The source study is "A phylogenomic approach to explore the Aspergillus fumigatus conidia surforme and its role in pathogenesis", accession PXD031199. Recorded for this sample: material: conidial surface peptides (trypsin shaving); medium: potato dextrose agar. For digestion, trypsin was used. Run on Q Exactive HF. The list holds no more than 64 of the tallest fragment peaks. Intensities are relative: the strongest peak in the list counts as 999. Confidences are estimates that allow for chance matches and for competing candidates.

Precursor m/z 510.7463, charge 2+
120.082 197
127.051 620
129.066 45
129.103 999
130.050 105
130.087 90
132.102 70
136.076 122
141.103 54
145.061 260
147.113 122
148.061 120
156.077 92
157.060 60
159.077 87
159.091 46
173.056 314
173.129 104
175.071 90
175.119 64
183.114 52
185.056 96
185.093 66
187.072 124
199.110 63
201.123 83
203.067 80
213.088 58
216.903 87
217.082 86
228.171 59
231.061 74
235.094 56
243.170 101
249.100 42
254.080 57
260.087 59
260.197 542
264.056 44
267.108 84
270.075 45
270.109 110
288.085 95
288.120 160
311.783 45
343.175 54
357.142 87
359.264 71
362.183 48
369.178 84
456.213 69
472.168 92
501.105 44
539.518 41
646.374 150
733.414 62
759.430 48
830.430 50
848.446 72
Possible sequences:
- GDDSGETVKL (0.99)
Modifications: none | Calculated monoisotopic mass: 1019.4771 Da | Share of listed intensity explained: 31% | Order not shown by the fragments: G1-D2, G5-T7
Fragment matches: 260.20 = y2; 173.06 = b2; 145.06 = a2; 288.12 = int(GET); 646.37 = y6; 270.11 = int(GET-H2O); 243.17 = y2-NH3; 288.09 = b3; 848.45 = y8; 359.26 = y3; 132.10 = y1; 733.41 = y7; 260.09 = a3; 830.43 = y8-H2O; 270.08 = b3-H2O